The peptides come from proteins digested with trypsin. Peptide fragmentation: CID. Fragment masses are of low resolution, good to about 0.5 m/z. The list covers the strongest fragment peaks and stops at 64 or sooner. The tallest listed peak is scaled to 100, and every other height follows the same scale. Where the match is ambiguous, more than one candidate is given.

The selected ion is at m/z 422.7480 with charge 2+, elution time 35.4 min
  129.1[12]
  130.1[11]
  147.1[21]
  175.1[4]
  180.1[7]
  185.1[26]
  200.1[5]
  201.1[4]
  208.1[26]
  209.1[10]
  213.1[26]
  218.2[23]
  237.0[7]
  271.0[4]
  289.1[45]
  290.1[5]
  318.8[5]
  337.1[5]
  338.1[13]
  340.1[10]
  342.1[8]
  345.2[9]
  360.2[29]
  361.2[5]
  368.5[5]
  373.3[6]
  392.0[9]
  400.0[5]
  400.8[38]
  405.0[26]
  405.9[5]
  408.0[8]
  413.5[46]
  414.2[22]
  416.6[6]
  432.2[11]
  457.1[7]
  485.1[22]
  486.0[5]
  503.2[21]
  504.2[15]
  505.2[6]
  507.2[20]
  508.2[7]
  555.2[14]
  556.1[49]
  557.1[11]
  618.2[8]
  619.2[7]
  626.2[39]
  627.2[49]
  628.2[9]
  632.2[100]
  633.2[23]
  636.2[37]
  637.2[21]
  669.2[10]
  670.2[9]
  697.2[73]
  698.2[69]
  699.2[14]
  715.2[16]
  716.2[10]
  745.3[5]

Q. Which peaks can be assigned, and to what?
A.
175.1  y1 +R
345.2  y3 +GL
432.2  y4 +S
503.2  y5 +A
632.2  y6 +E
745.3  y7 +L
373.3  y7 2+
213.1  b2 +VL
342.1  b3 +E
271.0  y2-NH3
185.1  a2
413.5  parent-H2O 2+
633.2  y6 iso1

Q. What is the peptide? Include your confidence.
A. VLEASGLR
How sure: almost certain